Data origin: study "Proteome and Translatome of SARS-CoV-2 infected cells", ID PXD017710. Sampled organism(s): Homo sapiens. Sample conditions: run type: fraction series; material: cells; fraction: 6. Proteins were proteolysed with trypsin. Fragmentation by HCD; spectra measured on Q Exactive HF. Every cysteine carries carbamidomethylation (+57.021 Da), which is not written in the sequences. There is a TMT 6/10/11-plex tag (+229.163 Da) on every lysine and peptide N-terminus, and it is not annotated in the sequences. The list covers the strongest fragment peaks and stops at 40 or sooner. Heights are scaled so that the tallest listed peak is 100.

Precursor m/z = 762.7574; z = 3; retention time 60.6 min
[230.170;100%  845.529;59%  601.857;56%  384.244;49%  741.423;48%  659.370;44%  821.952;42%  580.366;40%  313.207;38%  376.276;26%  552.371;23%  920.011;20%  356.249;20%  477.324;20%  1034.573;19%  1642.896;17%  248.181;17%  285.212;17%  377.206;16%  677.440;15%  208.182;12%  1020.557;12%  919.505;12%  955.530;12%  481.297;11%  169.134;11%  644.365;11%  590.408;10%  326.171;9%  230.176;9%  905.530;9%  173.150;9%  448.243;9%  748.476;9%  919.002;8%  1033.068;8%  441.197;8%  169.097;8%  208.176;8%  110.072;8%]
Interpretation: M[+15.9949]APVPLDDSNRPASLTK
Confidence: 0.99
Mods: oxidation on M1; Elemental formula: C93[13C]8H170N24[15N]2O31S; Calculated mass: 2285.2455 Da; Mass error: +2.1 ppm; Share of listed intensity explained: 75%; Cleavages seen: 12 of 16; Protein match: Bcl-2-associated transcription factor 1 (BCLAF1, Q9NYF8); Organism: Homo sapiens; Measured neutral mass: 2285.250 Da; Order not fixed by the main ion series: P3-V4, L6-D7, S9-R11
Peak labels: 169.097 is AP internal, 230.170 is whole tag, 326.171 is PLD internal, 376.276 is y1, 377.206 is b1, 384.244 is b2-CH4SO, 441.197 is PLDD internal, 448.243 is b2, 477.324 is y2, 481.297 is b3-CH4SO, 580.366 is b4-CH4SO, 590.408 is y3, 601.857 is y9 2+, 644.365 is b4, 659.370 is y10 2+, 677.440 is y4, 741.423 is b5, 748.476 is y5, 821.952 is y13 2+, 845.529 is y6, 905.530 is b7-CH4SO, 920.011 is y15 2+, 955.530 is y16 2+, 1020.557 is b8-CH4SO, 1642.896 is y13